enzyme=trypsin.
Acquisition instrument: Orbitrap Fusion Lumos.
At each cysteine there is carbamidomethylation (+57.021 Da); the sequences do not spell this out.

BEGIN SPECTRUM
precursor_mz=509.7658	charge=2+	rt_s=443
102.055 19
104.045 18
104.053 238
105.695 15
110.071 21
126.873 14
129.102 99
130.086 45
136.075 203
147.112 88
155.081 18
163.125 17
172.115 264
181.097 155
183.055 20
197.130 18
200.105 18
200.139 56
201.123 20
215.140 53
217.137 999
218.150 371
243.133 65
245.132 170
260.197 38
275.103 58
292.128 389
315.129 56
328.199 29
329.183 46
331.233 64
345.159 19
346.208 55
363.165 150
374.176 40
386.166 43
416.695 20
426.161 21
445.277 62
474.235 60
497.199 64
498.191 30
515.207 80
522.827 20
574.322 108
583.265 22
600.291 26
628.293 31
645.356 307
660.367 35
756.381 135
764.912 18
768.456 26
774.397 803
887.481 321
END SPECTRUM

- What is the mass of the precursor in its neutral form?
  1017.517 Da, calculated as (m/z − 1.00728) × 2.

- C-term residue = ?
  That is lysine (K).

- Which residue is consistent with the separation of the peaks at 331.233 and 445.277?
  gap=114.044; residue=asparagine (N); residue mass=114.043

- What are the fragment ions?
  147.112	y1 +K
260.197	y2 +L
331.233	y3 +A
445.277	y4 +N
574.322	y5 +E
645.356	y6 +A
774.397	y7 +E
887.481	y8 +L
245.132	b2 +ML
374.176	b3 +E
129.102	y1-H2O
130.086	y1-NH3
756.381	y7-H2O
217.137	a2
215.140	LE-CO internal
243.133	LE internal
315.129	AEN internal
386.166	AENA internal
102.055	imm(E)
104.053	imm(M)

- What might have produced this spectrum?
    MLEAENALK, probability 99%

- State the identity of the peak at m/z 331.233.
  m/z 331.233 corresponds to y3, i.e. the last 3 residues (ALK), charge 1+.

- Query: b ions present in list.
  b2 and b3.

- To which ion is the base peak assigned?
  m/z 217.137 corresponds to a2, i.e. the first 2 residues (ML), charge 1+, minus CO.

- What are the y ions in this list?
  y1, y2, y3, y4, y5, y6, y7 and y8.